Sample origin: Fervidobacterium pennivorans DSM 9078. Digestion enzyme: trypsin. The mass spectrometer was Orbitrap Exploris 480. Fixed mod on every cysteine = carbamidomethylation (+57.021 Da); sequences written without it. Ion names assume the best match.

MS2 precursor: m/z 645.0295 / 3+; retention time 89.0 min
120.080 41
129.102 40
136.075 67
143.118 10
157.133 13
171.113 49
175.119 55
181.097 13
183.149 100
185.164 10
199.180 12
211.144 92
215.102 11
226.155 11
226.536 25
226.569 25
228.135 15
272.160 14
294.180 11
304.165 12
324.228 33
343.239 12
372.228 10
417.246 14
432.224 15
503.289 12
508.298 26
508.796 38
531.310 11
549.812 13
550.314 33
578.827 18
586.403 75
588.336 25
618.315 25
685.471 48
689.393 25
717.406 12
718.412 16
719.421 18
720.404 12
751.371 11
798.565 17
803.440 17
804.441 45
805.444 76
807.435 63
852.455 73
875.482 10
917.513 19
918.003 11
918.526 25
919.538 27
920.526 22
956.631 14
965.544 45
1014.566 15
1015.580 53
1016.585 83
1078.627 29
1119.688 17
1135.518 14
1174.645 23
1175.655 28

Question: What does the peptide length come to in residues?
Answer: 17 amino acid residues.

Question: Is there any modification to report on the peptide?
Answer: No, there is none to report.

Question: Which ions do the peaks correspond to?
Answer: y(5)+ (586.403), imm. Y (136.075), y(1)+ (175.119), y(6)+ (685.471), y(16)++ (917.513), y(10)+ (1119.688), b(10)+ (1135.518), y(9)+ (956.631), int(SAL) (272.160), y(6)++ (343.239), b(2)+ (215.102)

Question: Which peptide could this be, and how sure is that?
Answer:
* VDDENKLYSALVGILKR: 99%

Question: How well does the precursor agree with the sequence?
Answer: The computed m/z is 645.0300; the error is therefore -0.7 ppm.